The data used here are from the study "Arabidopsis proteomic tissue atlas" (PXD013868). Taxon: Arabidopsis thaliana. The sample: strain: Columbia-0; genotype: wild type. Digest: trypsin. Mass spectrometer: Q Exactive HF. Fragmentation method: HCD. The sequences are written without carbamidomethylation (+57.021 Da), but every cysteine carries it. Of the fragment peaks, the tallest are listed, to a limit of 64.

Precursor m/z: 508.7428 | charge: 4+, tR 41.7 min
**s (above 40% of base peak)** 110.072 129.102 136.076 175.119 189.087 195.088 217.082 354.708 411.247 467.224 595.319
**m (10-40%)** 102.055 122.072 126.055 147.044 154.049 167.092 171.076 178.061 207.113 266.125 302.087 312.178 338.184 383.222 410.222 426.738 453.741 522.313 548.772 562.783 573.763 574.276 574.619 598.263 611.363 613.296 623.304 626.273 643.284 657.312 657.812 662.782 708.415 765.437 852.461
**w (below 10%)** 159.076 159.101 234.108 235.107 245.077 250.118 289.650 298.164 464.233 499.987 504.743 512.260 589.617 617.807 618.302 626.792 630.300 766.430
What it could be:
1. GHAYVDHQTADEIKEYR 99%
Bond coverage: 11 of 16 | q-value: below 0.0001 | Neutral mass: 2030.942 Da | Order taken from the database: G1-H2, Y4-D6, H7-Q8, A10-D11
Fragment assignments: 195.09: b2 | 217.08: internal-DE-CO | 110.07: imm. H | 595.32: y4 | 354.71: y5++ | 136.08: imm. Y | 467.22: y3 | 175.12: y1 | 266.13: b3 | 338.18: y2 | 167.09: a2 | 613.30: y15+++ | 562.78: y9++ | 410.22: y6-H2O++ | 102.06: imm. E | 207.11: internal-AY-CO | 662.78: b12++ | 643.28: b6 | 598.26: b11++ | 298.16: y4++ | 512.26: y8++ | 618.30: y10-NH3++ | 235.11: internal-AY | 617.81: y10-H2O++ | 589.62: y14+++ | 245.08: internal-DE | 289.65: y4-NH3++